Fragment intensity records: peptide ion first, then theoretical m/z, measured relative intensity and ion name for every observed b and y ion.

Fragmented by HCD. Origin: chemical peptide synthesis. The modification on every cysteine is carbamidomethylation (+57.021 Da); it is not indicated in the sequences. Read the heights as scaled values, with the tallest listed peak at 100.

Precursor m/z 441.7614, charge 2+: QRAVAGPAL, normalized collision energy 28
132.1019	14	y_1
203.1390	1	y_2
292.1692	7	b_6++
300.1918	10	y_3
340.6956	15	b_7++
356.2041	1	b_3
357.2133	4	y_4
376.2141	3	b_8++
428.2504	1	y_5
455.2725	7	b_4
526.3096	12	b_5
527.3188	3	y_6
583.3311	100	b_6
751.4210	37	b_8

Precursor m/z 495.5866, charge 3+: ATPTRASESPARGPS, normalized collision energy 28
173.0921	13	b_2
292.6612	10	y_6++
336.1772	2	y_7++
487.2623	2	y_5
584.3151	9	y_6
608.3074	4	y_12++
656.8339	100	y_13++
671.3471	2	y_7

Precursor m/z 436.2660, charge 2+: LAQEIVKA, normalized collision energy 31
185.1284	55	b_2
218.1499	100	y_2
313.1870	10	b_3
317.2183	42	y_3
430.3024	19	y_4
442.2296	47	b_4
559.3450	38	y_5
687.4036	45	y_6
758.4407	86	y_7

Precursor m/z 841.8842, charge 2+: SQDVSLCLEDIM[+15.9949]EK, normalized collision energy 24
147.1128	4	y_1
216.0979	54	b_2
276.1554	7	y_2
331.1248	100	b_3
423.1908	27	y_3
430.1932	43	b_4
517.2253	17	b_5
527.2332	1	y_8++
536.2748	13	y_4
627.2913	2	y_10++
630.3093	12	b_6
651.3018	25	y_5
676.8254	2	y_11++
734.3389	1	y_12++
780.3444	30	y_6
790.3400	6	b_7
798.3682	2	y_13++
893.4285	30	y_7
903.4241	4	b_8
1032.4667	3	b_9
1053.4591	71	y_8
1147.4935	3	b_10
1166.5432	35	y_9
1253.5752	98	y_10
1260.5776	2	b_11
1352.6437	16	y_11
1467.6705	30	y_12

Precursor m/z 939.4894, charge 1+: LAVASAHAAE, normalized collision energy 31
185.1284	5	b_2
284.1969	9	b_3
355.2340	7	b_4
427.1936	95	y_4
442.2660	10	b_5
498.2307	21	y_5
513.3031	19	b_6
585.2627	23	y_6
650.3621	92	b_7
656.2998	22	y_7
721.3992	100	b_8
755.3682	11	y_8
792.4363	52	b_9

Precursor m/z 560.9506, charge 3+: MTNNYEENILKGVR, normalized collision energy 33
175.1190	34	y_1
230.1555	4	y_4++
233.0954	46	b_2
274.1874	8	y_2
286.6976	6	y_5++
331.2088	100	y_3
343.2396	4	y_6++
347.1384	8	b_3
400.2610	18	y_7++
459.3038	68	y_4
461.1813	5	b_4
464.7823	40	y_8++
529.3036	58	y_9++
572.3879	80	y_5
610.8353	69	y_10++
624.2446	4	b_5
667.8568	50	y_11++
685.4719	21	y_6
724.8782	58	y_12++
775.4021	41	y_13++
799.5148	36	y_7
928.5574	43	y_8
996.3727	1	b_8
1057.6000	46	y_9
1220.6633	20	y_10
1334.7063	5	y_11

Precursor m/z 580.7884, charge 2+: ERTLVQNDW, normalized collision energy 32
205.0972	47	y_1
286.1510	5	b_2
320.1241	23	y_2
387.1987	9	b_3
434.1670	4	y_3
478.7434	5	b_8++
500.2827	31	b_4
562.2256	3	y_4
599.3511	93	b_5
727.4097	57	b_6
841.4526	32	b_7
956.4796	100	b_8

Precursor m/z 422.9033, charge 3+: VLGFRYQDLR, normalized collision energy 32
175.1190	15	y_1
213.1598	5	b_2
288.2030	51	y_2
403.2299	2	y_3
499.2643	3	y_7++
527.7751	100	y_8++
531.2885	4	y_4
584.3171	52	y_9++
694.3519	10	y_5

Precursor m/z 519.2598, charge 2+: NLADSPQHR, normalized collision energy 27
175.1190	6	y_1
228.1343	52	b_2
269.1483	1	y_4++
299.1714	17	b_3
312.1779	4	y_2
312.6642	5	y_5++
370.1777	3	y_6++
405.6963	26	y_7++
414.1983	6	b_4
440.2365	1	y_3
462.2383	16	y_8++
501.2303	4	b_5
537.2892	21	y_4
624.3212	40	y_5
739.3482	53	y_6
810.3853	100	y_7
863.4006	2	b_8
923.4694	1	y_8

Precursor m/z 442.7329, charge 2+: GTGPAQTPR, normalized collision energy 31
159.0764	16	b_2
175.1190	23	y_1
216.0979	5	b_3
272.1717	39	y_2
335.1876	80	y_6++
363.6983	35	y_7++
373.2194	67	y_3
501.2780	100	y_4
572.3151	96	y_5
669.3679	57	y_6
726.3893	70	y_7

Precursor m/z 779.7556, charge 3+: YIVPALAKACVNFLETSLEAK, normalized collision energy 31
147.1128	6	y_1
218.1499	11	y_2
277.1547	100	b_2
347.1925	5	y_3
376.2231	10	b_3
547.3086	8	y_5
648.3563	15	y_6
777.3989	21	y_7
805.4163	9	y_14++
840.9349	9	y_15++
890.4829	16	y_8
897.4769	13	y_16++
932.9955	10	y_17++
981.5219	69	y_18++
1031.0560	13	y_19++
1037.5514	9	y_9
1151.5942	13	y_10
1250.6627	6	y_11
1410.6934	12	y_12
1481.7305	18	y_13
1609.8254	7	y_14
1680.8625	3	y_15